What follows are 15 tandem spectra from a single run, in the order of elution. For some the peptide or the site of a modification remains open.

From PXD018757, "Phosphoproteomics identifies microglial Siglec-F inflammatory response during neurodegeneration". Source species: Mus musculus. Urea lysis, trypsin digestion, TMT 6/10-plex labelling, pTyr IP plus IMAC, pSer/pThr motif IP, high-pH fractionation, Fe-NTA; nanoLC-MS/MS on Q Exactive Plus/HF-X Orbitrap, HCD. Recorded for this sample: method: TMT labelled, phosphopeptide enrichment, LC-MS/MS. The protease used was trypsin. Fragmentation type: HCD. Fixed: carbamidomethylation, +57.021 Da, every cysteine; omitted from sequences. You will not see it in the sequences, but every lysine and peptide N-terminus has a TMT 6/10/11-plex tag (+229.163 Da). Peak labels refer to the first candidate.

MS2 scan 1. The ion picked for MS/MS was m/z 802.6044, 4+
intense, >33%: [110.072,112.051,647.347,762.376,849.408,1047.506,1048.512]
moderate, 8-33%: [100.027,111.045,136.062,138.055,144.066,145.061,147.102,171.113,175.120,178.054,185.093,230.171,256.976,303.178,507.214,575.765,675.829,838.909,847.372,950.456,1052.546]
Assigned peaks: no assignments
Interpretation: none found
Observed mass: 3206.388 Da

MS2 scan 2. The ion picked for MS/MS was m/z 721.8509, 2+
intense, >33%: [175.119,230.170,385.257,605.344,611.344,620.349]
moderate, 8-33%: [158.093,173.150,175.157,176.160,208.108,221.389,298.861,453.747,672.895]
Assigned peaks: no assignments
Interpretation: unidentified
Observed mass: 1441.687 Da

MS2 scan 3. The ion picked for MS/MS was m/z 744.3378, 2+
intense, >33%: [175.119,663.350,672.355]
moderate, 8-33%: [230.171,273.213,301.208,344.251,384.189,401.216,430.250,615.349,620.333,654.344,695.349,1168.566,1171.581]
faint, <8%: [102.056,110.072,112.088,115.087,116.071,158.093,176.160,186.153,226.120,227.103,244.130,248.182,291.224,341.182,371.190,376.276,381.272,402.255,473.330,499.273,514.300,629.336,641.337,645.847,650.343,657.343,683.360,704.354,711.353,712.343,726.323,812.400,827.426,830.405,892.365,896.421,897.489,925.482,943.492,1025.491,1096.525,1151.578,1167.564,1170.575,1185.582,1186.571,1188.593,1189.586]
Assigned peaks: 175.119 -> y1 | 401.216 -> y3 | 514.300 -> y4 | 615.349 -> y5 | 301.208 -> b1 | 430.250 -> b2 | 158.093 -> y1-NH3 | 384.189 -> y3-NH3 | 827.426 -> y7-CH4SO | 499.273 -> b3-H3PO4 | 273.213 -> a1 | 402.255 -> a2 | 695.349 -> prec-H3PO4++ | 712.343 -> prec-CH4SO++ | 102.056 -> imm(E) | 112.088 -> imm(R-NH3) | 230.171 -> tag ion
Interpretation: AES(ph)M(ox)ETLPER (confidence 95%)
Formula: C55[13C]4H100N14[15N]O25PS
Matched intensity: 34%
Protein's organism: Mus musculus
Observed mass: 1486.661 Da
Residues the ladder does not order: S3-E5, P8-E9

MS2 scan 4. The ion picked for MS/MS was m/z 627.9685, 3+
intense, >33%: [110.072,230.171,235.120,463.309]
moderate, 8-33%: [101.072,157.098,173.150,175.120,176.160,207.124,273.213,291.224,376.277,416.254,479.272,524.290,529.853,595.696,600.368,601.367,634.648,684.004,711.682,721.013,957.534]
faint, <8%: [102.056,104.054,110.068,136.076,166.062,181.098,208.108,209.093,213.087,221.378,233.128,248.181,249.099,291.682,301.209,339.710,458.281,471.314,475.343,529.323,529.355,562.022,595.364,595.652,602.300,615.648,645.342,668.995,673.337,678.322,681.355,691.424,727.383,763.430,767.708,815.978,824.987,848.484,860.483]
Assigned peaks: no assignments
Interpretation: no reliable match
Observed mass: 1880.884 Da

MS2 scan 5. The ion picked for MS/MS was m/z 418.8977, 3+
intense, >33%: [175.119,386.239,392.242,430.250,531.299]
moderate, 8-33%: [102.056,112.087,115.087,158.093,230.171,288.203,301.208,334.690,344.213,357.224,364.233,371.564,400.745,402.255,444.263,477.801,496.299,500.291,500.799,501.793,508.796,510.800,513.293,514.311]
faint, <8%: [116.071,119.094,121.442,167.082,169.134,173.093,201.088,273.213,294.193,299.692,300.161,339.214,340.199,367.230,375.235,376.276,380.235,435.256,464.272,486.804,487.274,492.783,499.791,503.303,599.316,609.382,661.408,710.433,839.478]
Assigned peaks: 175.119 -> y1 | 288.203 -> y2 | 301.208 -> b1 | 430.250 -> b2 | 531.299 -> b3 | 400.745 -> b5++ | 158.093 -> y1-NH3 | 357.224 -> y3-H3PO4 | 364.233 -> y6-H3PO4++ | 513.293 -> b3-H2O | 435.256 -> b6-H3PO4++ | 273.213 -> a1 | 402.255 -> a2 | 503.303 -> a3 | 386.239 -> prec-H3PO4+++ | 102.056 -> imm(E) | 112.087 -> imm(R-NH3) | 230.171 -> tag ion
Interpretation: AETIRS(ph)LR (confidence 85%)
Formula: C47[13C]4H93N15[15N]O18P
Matched intensity: 49%
Observed mass: 1253.671 Da
Residues the ladder does not order: I4-R5

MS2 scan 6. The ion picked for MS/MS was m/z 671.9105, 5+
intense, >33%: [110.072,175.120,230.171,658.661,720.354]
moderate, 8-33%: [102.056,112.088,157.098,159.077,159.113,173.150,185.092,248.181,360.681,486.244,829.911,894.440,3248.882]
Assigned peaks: no assignments
Interpretation: unknown
Observed mass: 3354.516 Da

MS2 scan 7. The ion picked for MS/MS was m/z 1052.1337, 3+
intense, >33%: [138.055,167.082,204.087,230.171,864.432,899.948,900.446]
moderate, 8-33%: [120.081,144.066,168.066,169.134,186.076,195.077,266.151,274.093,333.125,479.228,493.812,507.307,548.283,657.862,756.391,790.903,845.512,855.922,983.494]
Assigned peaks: no assignments
Interpretation: not identified
Observed mass: 3153.379 Da

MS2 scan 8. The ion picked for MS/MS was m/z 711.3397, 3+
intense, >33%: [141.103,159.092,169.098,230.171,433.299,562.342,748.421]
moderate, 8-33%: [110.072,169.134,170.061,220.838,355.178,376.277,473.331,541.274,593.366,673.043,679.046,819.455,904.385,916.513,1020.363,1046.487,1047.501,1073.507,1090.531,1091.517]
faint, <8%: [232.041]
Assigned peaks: no assignments
Interpretation: no confident match
Observed mass: 2130.997 Da

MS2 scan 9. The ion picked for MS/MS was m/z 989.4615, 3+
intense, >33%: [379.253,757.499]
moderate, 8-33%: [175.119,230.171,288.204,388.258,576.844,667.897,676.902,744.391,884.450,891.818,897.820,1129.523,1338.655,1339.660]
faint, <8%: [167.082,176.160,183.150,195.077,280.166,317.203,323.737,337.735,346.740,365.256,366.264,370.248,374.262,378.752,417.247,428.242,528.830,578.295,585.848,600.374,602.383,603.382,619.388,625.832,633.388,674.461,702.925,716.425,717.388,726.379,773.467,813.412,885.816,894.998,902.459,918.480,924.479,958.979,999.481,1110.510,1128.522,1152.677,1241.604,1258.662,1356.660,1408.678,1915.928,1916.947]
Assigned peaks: no assignments
Interpretation: none found
Observed mass: 2965.363 Da

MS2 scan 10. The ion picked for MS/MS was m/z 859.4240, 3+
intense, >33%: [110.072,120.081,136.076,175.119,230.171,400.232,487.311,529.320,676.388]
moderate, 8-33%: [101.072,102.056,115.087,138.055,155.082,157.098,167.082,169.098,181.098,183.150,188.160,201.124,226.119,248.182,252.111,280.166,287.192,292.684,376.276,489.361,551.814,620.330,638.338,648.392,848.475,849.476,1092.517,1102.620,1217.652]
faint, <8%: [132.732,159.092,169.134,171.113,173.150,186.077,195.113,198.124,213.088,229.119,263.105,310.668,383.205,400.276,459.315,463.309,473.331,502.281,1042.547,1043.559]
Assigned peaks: no assignments
Interpretation: unidentified
Observed mass: 2575.250 Da

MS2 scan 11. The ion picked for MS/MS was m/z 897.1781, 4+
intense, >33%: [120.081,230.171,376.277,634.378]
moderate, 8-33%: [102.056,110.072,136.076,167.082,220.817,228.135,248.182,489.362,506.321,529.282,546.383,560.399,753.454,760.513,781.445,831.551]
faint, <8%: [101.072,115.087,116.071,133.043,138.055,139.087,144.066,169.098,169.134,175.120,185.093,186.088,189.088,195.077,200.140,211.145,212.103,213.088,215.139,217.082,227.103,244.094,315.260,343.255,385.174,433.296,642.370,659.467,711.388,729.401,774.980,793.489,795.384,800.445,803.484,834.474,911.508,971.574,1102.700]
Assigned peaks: no assignments
Interpretation: no confident match
Observed mass: 3584.683 Da

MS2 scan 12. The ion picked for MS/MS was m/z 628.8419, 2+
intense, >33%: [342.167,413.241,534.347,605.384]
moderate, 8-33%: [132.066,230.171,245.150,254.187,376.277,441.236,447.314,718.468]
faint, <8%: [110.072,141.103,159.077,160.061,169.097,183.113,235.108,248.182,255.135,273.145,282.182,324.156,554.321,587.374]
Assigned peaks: 376.277 -> y1 | 534.347 -> y3 | 605.384 -> y4 | 587.374 -> y4-H2O | 230.171 -> tag ion
Interpretation: M(ox)M(ox)QATGK (confidence 35%)
Observed mass: 1255.669 Da

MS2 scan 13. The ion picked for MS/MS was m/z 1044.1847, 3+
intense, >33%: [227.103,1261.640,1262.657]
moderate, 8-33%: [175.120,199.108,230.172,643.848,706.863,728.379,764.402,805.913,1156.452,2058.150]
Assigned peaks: no assignments
Interpretation: none found
Observed mass: 3129.532 Da

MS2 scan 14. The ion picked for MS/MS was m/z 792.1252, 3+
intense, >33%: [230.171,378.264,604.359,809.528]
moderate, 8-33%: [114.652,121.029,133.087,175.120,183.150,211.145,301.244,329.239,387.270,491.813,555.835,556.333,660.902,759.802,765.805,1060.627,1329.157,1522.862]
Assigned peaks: no assignments
Interpretation: no peptide assigned
Observed mass: 2373.354 Da

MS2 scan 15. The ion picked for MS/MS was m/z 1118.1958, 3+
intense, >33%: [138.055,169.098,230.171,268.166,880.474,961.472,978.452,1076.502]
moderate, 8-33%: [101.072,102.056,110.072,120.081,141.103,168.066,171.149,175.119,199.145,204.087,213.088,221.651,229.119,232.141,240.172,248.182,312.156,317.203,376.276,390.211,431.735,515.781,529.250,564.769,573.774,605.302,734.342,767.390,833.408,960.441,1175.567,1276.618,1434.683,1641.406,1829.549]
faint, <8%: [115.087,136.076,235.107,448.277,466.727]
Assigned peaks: no assignments
Interpretation: unidentified
Observed mass: 3351.566 Da